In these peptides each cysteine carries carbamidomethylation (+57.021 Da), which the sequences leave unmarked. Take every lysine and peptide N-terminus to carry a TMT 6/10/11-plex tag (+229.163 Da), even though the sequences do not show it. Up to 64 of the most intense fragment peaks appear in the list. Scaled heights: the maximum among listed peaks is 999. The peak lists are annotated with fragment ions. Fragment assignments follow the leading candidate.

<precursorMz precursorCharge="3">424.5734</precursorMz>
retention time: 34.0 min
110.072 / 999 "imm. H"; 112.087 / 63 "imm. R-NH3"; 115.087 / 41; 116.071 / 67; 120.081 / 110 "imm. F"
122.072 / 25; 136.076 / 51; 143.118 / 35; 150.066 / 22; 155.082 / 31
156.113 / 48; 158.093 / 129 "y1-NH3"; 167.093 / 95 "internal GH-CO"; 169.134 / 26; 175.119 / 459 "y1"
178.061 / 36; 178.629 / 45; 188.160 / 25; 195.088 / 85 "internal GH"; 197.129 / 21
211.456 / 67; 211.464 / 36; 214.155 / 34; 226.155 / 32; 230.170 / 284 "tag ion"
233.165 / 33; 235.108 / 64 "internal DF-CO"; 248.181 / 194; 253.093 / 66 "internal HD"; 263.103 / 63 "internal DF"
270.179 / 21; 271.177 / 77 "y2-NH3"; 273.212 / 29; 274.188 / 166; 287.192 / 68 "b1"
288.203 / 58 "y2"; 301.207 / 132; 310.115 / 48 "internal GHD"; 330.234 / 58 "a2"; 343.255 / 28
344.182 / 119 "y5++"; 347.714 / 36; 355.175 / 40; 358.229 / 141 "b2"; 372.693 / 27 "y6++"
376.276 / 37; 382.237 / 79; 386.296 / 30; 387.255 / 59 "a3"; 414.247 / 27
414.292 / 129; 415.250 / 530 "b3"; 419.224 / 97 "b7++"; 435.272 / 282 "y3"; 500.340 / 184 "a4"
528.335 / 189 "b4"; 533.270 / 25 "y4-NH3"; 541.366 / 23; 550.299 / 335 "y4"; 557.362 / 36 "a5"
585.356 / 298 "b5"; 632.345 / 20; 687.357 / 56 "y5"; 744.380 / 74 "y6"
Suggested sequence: GAGLGHDFLR
Chance of being right: 99%
Other possibilities: -
Modifications: only the fixed ones
Molecular formula: C54[13C]4H91N16[15N]O15
Precursor error: -0.1 ppm
Explained intensity: 76%
Species: Synechococcus elongatus
Observed mass: 1270.698 Da
Order not shown by the fragments: none

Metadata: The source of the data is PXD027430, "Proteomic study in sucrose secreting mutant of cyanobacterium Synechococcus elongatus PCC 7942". Sample origin: Synechococcus elongatus PCC 7942 = FACHB-805. The sample: strain: PCC 7942. Protease for the digest: trypsin. Acquired on Q Exactive HF.